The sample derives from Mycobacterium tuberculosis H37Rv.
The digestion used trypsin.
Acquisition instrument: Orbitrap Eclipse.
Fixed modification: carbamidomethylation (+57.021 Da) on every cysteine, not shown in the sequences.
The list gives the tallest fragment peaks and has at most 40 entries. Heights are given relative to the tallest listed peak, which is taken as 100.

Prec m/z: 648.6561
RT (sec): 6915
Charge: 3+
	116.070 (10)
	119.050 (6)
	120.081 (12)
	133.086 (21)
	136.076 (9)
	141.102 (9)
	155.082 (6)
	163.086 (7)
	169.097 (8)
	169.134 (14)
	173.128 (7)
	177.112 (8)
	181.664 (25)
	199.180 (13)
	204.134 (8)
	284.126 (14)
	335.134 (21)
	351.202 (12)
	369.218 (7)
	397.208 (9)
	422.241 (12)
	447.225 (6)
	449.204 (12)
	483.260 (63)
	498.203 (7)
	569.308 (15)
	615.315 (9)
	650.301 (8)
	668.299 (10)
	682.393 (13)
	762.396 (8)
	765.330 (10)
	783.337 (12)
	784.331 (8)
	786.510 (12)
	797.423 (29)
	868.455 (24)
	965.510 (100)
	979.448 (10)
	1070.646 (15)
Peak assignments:
- 204.13: y2 +GK
- 351.20: y3 +F
- 422.24: y4 +A
- 569.31: y5 +F
- 682.39: y6 +L
- 797.42: y7 +D
- 868.46: y8 +A
- 965.51: y9 +P
- 483.26: y9(2+)
- 335.13: b3 +SGW[+3.9949]
- 498.20: b4 +Y
- 668.30: b6 +GI
- 783.34: b7 +D
- 979.45: b9 +PV
- 650.30: b6-H2O
- 765.33: b7-H2O
- 141.10: internal PA-CO
- 169.10: internal PA
- 284.13: internal PAD
- 397.21: internal PADL
- 447.23: internal ADLF
- 449.20: internal YGID
- 615.32: internal PADLFA
- 120.08: immonium F
- 136.08: immonium Y
Suggested sequence: SGW[+3.9949]YGIDPVPADLFAFGK
ID confidence: 0.85
Error: -0.0 ppm
Explained intensity: 73%
Bonds covered: 12 of 17
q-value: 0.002
Source protein: Glutamate-1-semialdehyde 2,1-aminomutase (hemL, P9WMN9)
Organism: Mycobacterium tuberculosis
Measured neutral mass: 1942.946 Da